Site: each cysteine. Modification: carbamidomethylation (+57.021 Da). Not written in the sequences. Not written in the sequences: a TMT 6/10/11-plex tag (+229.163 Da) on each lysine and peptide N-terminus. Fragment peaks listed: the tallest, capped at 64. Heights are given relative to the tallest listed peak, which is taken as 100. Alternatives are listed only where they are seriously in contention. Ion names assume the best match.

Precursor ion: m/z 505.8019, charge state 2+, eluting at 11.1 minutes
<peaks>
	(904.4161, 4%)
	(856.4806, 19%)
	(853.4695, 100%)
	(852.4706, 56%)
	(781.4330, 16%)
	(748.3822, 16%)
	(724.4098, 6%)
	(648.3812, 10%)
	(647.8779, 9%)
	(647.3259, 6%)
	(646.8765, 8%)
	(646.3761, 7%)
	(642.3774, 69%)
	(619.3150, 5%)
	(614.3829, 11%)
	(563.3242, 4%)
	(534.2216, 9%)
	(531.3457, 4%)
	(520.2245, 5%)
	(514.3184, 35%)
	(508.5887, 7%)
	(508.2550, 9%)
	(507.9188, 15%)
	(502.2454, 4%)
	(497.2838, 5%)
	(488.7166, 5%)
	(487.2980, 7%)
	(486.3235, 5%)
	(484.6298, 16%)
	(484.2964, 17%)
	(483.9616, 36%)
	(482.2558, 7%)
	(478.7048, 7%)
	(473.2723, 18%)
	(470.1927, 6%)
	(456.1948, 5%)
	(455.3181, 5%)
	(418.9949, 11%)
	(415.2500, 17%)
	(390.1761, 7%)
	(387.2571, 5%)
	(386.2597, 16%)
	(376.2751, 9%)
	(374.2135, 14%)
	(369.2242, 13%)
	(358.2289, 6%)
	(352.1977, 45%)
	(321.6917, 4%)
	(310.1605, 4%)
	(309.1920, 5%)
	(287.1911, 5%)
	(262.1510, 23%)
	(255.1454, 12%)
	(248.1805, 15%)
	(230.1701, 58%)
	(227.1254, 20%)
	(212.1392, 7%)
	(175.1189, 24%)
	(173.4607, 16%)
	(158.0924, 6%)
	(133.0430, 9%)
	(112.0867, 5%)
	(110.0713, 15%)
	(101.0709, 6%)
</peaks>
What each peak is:
101.07 → imm(Q)
112.09 → imm(R-NH3)
158.09 → y1-NH3
175.12 → y1
230.17 → intact tag
255.15 → y2-NH3
287.19 → b1
352.20 → y3-NH3
369.22 → y3
387.26 → a3
415.25 → b3
486.32 → a4
497.28 → y4
514.32 → b4
614.38 → a5
642.38 → b5
724.41 → y7
Potential peptides:
1. GGAVQPPR (firm, 98%)
Elemental formula: C41[13C]4H76N13[15N]O12; Precursor error: +2.1 ppm; Share of listed intensity explained: 34%; Bonds covered: 5 of 7; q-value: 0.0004; Source protein: RalA-binding protein 1 (RALBP1, Q15311); Taxon: Homo sapiens; Observed mass: 1009.589 Da; Order not shown by the fragments: G2-A3

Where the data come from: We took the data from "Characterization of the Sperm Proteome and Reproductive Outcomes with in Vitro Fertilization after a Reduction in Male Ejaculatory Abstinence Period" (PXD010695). Organism of origin: Homo sapiens. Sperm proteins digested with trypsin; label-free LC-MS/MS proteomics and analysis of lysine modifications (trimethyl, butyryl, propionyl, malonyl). Recorded for this sample: material: sperm from semen; clinical group: normal. The digestion used trypsin. Note that the data were acquired on Orbitrap Fusion with HCD fragmentation.